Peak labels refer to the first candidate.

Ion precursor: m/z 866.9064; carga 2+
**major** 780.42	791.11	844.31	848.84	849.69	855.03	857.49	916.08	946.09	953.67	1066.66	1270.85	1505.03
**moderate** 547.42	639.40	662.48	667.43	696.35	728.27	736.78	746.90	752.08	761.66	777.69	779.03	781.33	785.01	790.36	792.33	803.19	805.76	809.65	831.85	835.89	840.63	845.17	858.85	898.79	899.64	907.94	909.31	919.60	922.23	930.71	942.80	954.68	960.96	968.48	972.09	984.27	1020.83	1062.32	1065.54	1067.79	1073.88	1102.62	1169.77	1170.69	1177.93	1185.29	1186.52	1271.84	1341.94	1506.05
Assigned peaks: 547.42 = y5; 662.48 = y6 +D; 953.67 = y9 +SGF; 1066.66 = y10 +L; 1270.85 = y12 +GF; 1341.94 = y13 +A; 728.27 = y14^2+ +L; 667.43 = b6; 780.42 = b7 +L; 639.40 = a6; 809.65 = y7 or y15^2+; 857.49 = parent-18^2+; 781.33 = b7 13C; 954.68 = y9 13C; 1067.79 = y10 13C; 1271.84 = y12 13C
First choice: DYLAGFLSGFDDGLDK
Assignment confidence: confident, 99%
PTMs: none
Chemical formula: C79H113N17O27
Matched intensity: 28%
Backbone bonds with an ion: 7 of 15
Observed mass: 1731.798 Da

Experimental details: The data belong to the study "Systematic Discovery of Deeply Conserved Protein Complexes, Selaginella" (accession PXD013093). Derived from Selaginella moellendorffii. The enzyme used for digestion was trypsin. Spectra were acquired on Orbitrap Fusion Lumos. Fragments were measured at unit resolution, so match them within 0.5 m/z.